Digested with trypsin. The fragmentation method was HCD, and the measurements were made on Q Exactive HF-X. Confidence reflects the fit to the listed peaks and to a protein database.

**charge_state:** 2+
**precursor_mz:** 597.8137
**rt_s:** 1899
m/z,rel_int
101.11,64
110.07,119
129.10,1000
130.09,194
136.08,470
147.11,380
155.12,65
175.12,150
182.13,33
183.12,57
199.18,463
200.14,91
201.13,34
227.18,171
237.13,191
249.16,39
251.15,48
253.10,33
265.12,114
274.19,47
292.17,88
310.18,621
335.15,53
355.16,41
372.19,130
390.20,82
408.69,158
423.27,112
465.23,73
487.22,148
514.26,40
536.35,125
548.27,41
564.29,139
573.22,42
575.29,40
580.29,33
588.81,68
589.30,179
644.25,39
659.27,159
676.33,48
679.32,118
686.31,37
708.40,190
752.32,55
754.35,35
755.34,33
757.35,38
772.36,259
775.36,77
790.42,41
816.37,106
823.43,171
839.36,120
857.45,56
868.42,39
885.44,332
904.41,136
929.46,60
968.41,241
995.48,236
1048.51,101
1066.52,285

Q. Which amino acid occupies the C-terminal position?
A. Lysine (K).

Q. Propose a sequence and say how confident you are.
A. KAGDN[Deamidated]GDIIYK, probability 0.99

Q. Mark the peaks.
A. 101.11 a1 | 129.10 y1-H2O | 130.09 y1-NH3 | 136.08 imm(Y) | 147.11 y1 | 182.13 b2-H2O | 183.12 b2-NH3 | 199.18 int(II-CO) | 200.14 b2 | 227.18 int(II) | 292.17 y2-H2O | 310.18 y2 | 355.16 b4-NH3 | 372.19 b4 | 423.27 y3 | 487.22 b5 | 536.35 y4 | 588.81 parent-H2O++ | 589.30 parent-NH3++ | 659.27 b7 | 708.40 y6 | 754.35 b8-H2O | 772.36 b8 | 823.43 y7 | 857.45 a9 | 868.42 b9-NH3 | 885.44 b9 | 995.48 y9 | 1048.51 b10 | 1066.52 y10

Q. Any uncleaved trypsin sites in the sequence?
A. 1 missed: after K1.

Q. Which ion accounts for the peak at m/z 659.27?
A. Ion: b7. m/z: 659.27. Corresponds to the first 7 residues (KAGDNGD), charge 1+.

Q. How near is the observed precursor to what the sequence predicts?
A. With a calculated m/z of 597.8037, the error comes to +16.8 ppm.